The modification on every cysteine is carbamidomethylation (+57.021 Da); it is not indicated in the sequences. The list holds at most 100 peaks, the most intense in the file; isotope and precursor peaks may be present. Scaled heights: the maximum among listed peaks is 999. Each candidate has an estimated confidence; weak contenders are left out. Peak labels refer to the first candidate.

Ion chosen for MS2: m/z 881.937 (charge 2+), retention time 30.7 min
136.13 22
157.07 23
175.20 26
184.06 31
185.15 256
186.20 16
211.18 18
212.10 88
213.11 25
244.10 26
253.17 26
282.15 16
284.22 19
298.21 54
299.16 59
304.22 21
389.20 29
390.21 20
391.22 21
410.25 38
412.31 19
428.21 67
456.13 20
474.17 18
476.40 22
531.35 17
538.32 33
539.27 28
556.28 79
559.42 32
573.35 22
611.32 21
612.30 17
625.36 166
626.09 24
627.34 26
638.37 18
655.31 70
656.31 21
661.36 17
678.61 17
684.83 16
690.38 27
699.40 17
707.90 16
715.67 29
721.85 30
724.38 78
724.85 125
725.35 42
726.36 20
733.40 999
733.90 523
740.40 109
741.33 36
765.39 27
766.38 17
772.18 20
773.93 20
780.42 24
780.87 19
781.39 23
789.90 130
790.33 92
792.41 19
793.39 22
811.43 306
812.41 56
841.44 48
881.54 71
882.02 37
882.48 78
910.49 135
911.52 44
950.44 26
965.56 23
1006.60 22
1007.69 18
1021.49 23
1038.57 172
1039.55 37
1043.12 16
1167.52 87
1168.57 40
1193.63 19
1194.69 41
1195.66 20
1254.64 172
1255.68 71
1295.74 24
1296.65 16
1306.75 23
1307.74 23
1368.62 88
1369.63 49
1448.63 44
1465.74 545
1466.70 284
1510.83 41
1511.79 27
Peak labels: y1 at 175.20; y2 at 304.22; y3 at 391.22; y4 at 538.32; y5 at 625.36; y6 at 740.40; y7 at 811.43; y8 at 910.49; y9 at 1038.57; y10 at 1167.52; y11 at 1254.64; y12 at 1368.62; y13 at 1465.74; y13²⁺ at 733.40; y14²⁺ at 789.90; b2 at 185.15; b3 at 298.21; y7-H2O at 793.39; y9-NH3 at 1021.49; y13-NH3 at 1448.63; b10-NH3 at 1006.60; y6 13C at 741.33; y7 13C at 812.41; y8 13C at 911.52; y9 13C at 1039.55; y10 13C at 1168.57; y11 13C at 1255.68; y12 13C at 1369.63; y13 13C at 1466.70
Top candidate: IAIPNSEQVADSFSER (prob. 99%)
Molecular formula: C75H119N21O28; Matched intensity: 60%; Bonds covered: 14 of 15; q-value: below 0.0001; Protein match: DNA repair helicase (Nmar_0451, A9A5E8); Residues: 117-132; Observed mass: 1761.859 Da

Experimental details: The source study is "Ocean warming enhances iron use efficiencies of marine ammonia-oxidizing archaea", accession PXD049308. Sampled organism(s): Nitrosopumilus maritimus SCM1. The sample: strain: SCM1; material: whole cells; medium: trace metal clean medium with 1 mM ammonia. The protease used was trypsin. Spectra were acquired on Orbitrap Fusion. Low-resolution MS/MS; allow 0.5 m/z on fragment masses.